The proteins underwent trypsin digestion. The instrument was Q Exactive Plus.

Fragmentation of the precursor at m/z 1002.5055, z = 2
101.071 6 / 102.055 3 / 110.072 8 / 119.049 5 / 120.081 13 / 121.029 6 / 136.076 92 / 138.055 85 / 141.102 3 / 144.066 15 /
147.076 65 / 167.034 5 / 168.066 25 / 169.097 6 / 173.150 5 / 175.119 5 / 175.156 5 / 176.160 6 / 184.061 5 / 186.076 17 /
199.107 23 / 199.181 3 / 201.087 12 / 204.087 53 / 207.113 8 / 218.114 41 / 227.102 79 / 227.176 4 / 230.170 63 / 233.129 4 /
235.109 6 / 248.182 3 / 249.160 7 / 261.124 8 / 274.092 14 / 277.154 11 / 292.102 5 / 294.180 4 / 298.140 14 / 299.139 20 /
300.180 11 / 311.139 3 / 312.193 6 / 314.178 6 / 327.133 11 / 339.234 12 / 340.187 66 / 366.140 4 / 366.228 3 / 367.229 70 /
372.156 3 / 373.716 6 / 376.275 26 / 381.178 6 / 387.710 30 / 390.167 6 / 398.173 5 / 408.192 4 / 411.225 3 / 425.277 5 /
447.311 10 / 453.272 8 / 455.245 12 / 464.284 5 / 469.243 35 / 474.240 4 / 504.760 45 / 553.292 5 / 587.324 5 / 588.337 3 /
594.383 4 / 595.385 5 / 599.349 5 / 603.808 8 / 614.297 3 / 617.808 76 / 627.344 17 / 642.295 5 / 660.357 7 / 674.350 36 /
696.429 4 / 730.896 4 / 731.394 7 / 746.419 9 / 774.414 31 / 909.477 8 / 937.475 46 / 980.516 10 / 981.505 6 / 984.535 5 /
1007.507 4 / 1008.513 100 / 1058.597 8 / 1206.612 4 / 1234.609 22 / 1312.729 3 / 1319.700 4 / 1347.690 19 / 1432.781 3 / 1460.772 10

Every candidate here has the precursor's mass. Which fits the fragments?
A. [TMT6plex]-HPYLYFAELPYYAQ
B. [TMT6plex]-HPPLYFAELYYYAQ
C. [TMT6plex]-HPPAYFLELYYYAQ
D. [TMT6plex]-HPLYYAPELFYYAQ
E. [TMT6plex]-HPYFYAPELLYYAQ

Final answer: E, [TMT6plex]-HPYFYAPELLYYAQ. Matched b and y ions by option: 8 for A, 8 for B, 7 for C, 7 for D and 16 for E.

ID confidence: confident
Matched peaks: 101.071 imm Q | 102.055 imm E | 110.072 imm H | 120.081 imm F | 136.076 imm Y | 141.102 int AP-CO | 147.076 y1 | 169.097 int AP | 199.107 int PE-CO | 199.181 int LL-CO | 201.087 y2-NH3 | 207.113 int YA-CO | 218.114 y2 | 227.102 int PE | 227.176 int LL | 230.170 intact tag | 233.129 int PY-CO | 235.109 int YA | 249.160 int LY-CO | 261.124 int PY | 277.154 int LY | 298.140 int APE | 299.139 int YY-CO | 311.139 int YF | 327.133 int YY | 339.234 a1 | 340.187 int PEL | 367.229 b1 | 381.178 y3 | 398.173 int YYA | 408.192 int PYF | 411.225 int APEL | 453.272 int PELL | 464.284 b2 | 553.292 b7++ | 599.349 a3 | 617.808 b8++ | 627.344 b3 | 642.295 int PYFYA | 674.350 b9++ | 730.896 b10++ | 731.394 b10++ isotope | 746.419 a4 | 774.414 b4 | 909.477 a5 | 937.475 b5 | 980.516 a6 | 1008.513 b6 | 1206.612 a8 | 1234.609 b8 | 1319.700 a9 | 1347.690 b9 | 1432.781 a10 | 1460.772 b10